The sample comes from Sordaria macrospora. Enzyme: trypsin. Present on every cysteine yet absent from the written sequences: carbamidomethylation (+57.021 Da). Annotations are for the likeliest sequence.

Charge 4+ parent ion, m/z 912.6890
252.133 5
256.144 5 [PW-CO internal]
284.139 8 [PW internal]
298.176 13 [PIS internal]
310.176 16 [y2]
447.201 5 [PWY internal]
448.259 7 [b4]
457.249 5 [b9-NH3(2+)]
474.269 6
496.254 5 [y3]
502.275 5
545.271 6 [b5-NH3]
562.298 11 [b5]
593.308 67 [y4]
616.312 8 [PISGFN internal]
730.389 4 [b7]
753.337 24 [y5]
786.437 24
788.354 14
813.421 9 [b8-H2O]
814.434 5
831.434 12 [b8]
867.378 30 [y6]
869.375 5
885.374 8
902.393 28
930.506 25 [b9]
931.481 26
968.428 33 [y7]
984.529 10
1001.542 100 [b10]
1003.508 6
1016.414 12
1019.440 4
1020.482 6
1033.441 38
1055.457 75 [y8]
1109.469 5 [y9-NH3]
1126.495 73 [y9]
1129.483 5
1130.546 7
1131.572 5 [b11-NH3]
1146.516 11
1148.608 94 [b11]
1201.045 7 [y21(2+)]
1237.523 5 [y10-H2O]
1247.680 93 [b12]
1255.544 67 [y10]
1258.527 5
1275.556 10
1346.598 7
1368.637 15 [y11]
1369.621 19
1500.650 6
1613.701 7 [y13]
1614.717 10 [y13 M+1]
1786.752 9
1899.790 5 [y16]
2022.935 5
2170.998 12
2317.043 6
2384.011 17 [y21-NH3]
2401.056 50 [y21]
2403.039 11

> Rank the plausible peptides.
1) KVGYNPATVAFVPISGFNGDNMLEASTNCPWYK: very strong

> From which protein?
Elongation factor 1-alpha (TEF, Q09069), residues 179 to 211.

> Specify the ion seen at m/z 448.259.
Peak at m/z 448.259, assigned b4: the first 4 residues (KVGY), charge 1+.

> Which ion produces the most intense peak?
Assignment for m/z 1001.542: b10, i.e. the first 10 residues (KVGYNPATVA), charge 1+.

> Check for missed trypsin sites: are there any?
1, after K1.